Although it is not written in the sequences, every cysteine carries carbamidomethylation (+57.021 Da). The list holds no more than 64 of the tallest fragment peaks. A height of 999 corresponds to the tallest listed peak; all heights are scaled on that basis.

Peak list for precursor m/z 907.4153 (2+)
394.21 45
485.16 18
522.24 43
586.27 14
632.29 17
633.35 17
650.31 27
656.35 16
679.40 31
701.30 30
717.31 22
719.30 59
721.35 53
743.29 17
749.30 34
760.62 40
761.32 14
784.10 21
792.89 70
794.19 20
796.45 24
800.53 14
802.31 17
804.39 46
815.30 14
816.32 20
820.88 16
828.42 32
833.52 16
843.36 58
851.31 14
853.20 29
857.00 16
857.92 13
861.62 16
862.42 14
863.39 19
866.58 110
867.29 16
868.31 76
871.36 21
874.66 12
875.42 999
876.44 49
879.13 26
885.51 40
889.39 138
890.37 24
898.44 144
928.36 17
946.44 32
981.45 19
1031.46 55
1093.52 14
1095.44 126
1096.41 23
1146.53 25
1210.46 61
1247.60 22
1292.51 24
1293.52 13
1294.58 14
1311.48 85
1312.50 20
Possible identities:
  TGASWTDNIM(+15.99)AQKCSK, 0.99
PTMs: oxidation on M10
Molecular formula: C74H120N22O27S2
Calculated monoisotopic mass: 1812.8135 Da
Precursor error: +1.4 ppm
Explained intensity: 32%
Bonds covered: 11 of 15
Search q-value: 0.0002
Neutral mass: 1812.816 Da
Order taken from the database: T1-G2, N8-I9, C14-K16
Annotation:
394.21 45 y3+
485.16 18 none
522.24 43 y4+
586.27 14 none
632.29 17 none
633.35 17 none
650.31 27 y5+
656.35 16 none
679.40 31 none
701.30 30 b7-H2O+
717.31 22 none
719.30 59 b7+
721.35 53 y6+
743.29 17 none
749.30 34 y12++
760.62 40 none
761.32 14 none
784.10 21 none
792.89 70 y13++
794.19 20 none
796.45 24 none
800.53 14 none
802.31 17 none
804.39 46 none
815.30 14 none
816.32 20 none
820.88 16 none
828.42 32 y14++
833.52 16 none
843.36 58 none
851.31 14 none
853.20 29 none
857.00 16 none
857.92 13 none
861.62 16 none
862.42 14 none
863.39 19 none
866.58 110 none
867.29 16 none
868.31 76 y7+
871.36 21 none
874.66 12 none
875.42 999 none
876.44 49 none
879.13 26 none
885.51 40 none
889.39 138 none
890.37 24 none
898.44 144 prec-H2O++
928.36 17 none
946.44 32 b9+
981.45 19 none
1031.46 55 none
1093.52 14 none
1095.44 126 y9+
1096.41 23 y9+ isotope
1146.53 25 b11-H2O+
1210.46 61 y10+
1247.60 22 none
1292.51 24 b12+
1293.52 13 none
1294.58 14 none
1311.48 85 y11+
1312.50 20 y11+ isotope

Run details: The sample: run type: standard; material: synthetic tryptic peptide pool. Recorded with CID fragmentation (instrument: Orbitrap Fusion ETD). MS2 resolution: low (0.5 m/z tolerance). Origin: chemical peptide synthesis.